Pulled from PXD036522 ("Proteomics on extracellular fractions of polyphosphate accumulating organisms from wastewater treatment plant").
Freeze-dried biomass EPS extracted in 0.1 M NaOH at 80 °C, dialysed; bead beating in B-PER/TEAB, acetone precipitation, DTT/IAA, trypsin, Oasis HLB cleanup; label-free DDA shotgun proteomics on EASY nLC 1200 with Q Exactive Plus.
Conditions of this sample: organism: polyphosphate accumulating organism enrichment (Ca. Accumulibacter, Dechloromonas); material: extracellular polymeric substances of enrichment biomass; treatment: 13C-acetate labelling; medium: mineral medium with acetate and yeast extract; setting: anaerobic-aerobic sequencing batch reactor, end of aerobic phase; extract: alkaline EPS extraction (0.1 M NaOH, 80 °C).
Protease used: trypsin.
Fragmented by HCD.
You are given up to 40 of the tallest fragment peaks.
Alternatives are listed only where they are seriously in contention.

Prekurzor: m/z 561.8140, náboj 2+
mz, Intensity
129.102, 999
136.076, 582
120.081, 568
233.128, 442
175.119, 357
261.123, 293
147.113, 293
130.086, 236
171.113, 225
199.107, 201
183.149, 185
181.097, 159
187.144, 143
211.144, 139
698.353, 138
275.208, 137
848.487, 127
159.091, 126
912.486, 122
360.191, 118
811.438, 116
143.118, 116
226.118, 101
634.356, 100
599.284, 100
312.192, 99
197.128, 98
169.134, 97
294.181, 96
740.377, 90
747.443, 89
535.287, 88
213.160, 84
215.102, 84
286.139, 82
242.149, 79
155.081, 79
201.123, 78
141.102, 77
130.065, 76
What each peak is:
m/z 147.113: y1 +K
m/z 599.284: y5
m/z 698.353: y6 +V
m/z 811.438: y7 +I
m/z 912.486: y8 +T
m/z 211.144: b2 +LP
m/z 312.192: b3 +T
m/z 129.102: y1-H2O
m/z 130.086: y1-NH3
m/z 535.287: y5-CH4SO
m/z 634.356: y6-CH4SO
m/z 747.443: y7-CH4SO
m/z 848.487: y8-CH4SO
m/z 294.181: b3-H2O
m/z 183.149: a2
m/z 136.076: imm. Y
Peptide: LPTIVAM(ox)AYK (very strong)
Formula: C52H87N11O14S; Intensity explained: 47%; Bonds covered: 5 of 9; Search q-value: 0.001; Measured neutral mass: 1121.613 Da; Residues whose order the peaks leave open: L1-P2, A6-Y9